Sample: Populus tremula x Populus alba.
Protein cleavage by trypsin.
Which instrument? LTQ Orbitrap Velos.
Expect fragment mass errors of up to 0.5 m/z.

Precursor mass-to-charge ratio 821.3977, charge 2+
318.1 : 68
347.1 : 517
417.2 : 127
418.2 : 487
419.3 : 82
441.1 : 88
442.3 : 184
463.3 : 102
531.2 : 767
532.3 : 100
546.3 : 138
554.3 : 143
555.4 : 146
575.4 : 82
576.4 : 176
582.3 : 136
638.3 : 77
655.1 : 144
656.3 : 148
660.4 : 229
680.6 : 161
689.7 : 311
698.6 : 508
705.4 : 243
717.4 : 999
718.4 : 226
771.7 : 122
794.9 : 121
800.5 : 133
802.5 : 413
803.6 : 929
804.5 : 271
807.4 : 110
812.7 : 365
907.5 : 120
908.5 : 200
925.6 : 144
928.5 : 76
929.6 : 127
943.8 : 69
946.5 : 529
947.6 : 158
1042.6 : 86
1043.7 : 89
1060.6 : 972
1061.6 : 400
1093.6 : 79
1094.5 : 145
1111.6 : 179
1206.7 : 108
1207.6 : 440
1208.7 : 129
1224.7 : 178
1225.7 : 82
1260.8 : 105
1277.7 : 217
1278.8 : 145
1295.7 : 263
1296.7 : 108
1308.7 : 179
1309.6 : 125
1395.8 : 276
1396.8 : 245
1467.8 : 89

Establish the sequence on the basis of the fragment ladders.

For precursor m/z 821.3977 and charge 2+: neutral mass 1640.781 Da.

In the y series, reading runs from the C-terminus and begins at water plus a proton (19.018):
y? 347.1: +328.1 = a gap (residues unknown)
y? 418.2: +71.1 = A
y? 531.2: +113.0 = L/I
y? 660.4: +129.2 = E
y? 717.4: +57.0 = G
y? 946.5: +229.1 = maybe D + N, or K/Q + T; order not shown
y? 1060.6: +114.1 = N
y? 1207.6: +147.0 = F
y? 1308.7: +101.1 = T
y? 1395.8: +87.1 = S
From the last y ion to the intact peptide (MH+): 246.0 = maybe D + M, or F + V, or M(+15.99) + V; order not shown

The b series is read from the N-terminus and starts from a proton (1.007):
b? 582.3: +581.3 = a gap (residues unknown)
b? 925.6: +343.3 = a gap (residues unknown)
b? 1111.6: +186.0 = maybe W, or A + D, or E + G, or S + V; order not shown
b? 1224.7: +113.1 = L/I
b? 1295.7: +71.0 = A
b? 1467.8: +172.1 = maybe A + T, or D + G; order not shown
Final b -> MH+ less water: 156.0 = R

The steps fix <gap 246.0>STFN<gap 229.1>GELA<gap 172.1>R, where a mass stands for residues that they leave open. L stands for leucine or isoleucine, which have the same mass.

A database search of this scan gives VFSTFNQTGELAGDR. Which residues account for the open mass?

The gap of 246.0 is VF, calculated 246.137.
The gap of 229.1 is QT, calculated 229.106.
The gap of 172.1 is GD, calculated 172.048.
Calculated mass 1640.779 Da; observed 1640.781 Da.

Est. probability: 0.99
Marked peaks: {"y7": 717.4, "y10": 1060.6, "y5": 531.2, "y9": 946.5, "y3": 347.1, "y13^2": 698.6, "y4": 418.2, "y11": 1207.6, "y10 13C": 1061.6, "precursor-H2O^2": 812.7, "y13": 1395.8, "b12": 1295.7, "y13 13C": 1396.8, "y6": 660.4, "y7 13C": 718.4, "b12-H2O": 1277.7, "b8-NH3": 908.5, "y12": 1308.7, "b10": 1111.6, "b11": 1224.7, "y9 13C": 947.6, "b12-H2O 13C": 1278.8, "b10-NH3": 1094.5, "b8": 925.6, "y12^2": 655.1, "a5": 554.3, "b5": 582.3, "y8-H2O": 800.5, "y11 13C": 1208.7, "b4-H2O": 417.2, "y9-NH3": 929.6, "y12 13C": 1309.6, "b8-H2O": 907.5, "b7-NH3": 807.4, "b11-H2O": 1206.7, "b12 13C": 1296.7, "y5 13C": 532.3, "b14": 1467.8, "y10-H2O": 1042.6, "y4 13C": 419.3, "b11 13C": 1225.7, "b10-H2O": 1093.6, "y9-H2O": 928.5}